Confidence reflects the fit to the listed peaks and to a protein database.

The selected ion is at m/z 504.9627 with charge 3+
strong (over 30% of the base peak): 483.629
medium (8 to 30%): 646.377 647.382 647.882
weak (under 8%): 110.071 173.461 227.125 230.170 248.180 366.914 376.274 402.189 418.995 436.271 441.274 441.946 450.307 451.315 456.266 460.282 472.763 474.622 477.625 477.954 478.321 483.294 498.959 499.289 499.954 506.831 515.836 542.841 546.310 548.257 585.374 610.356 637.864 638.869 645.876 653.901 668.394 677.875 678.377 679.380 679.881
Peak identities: 110.071 H immonium | 230.170 whole tag | 376.274 y(1) | 441.946 y(7) 3+ | 451.315 y(4) 2+ | 483.629 parent-CH4SO 3+ | 498.959 parent-H2O 3+ | 499.289 parent-NH3 3+ | 506.831 y(5)-H2O 2+ | 515.836 y(5) 2+ | 548.257 b(4)-CH4SO | 585.374 y(6)-NH3 2+ | 653.901 y(7)-NH3 2+
Best hit: (ac)-M(ox)HREPAK(tmt)K(tmt) [0.90]
Mods: acetylation on the N-terminus, oxidation on M1, a TMT 6/10/11-plex tag on K7 and a TMT 6/10/11-plex tag on K8 | Calculated mass: 1511.8648 Da | Precursor error: +1.0 ppm | Intensity explained: 56% | Bond coverage: 4 of 7 | Protein match: ADP/ATP translocase 4 (SLC25A31, Q9H0C2) | Location: 1-8 | Species: Homo sapiens

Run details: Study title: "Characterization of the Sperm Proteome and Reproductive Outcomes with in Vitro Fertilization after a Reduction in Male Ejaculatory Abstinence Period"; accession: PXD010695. Origin (species): Homo sapiens. Proteins were digested with trypsin. Which instrument and fragmentation? Orbitrap Fusion and HCD.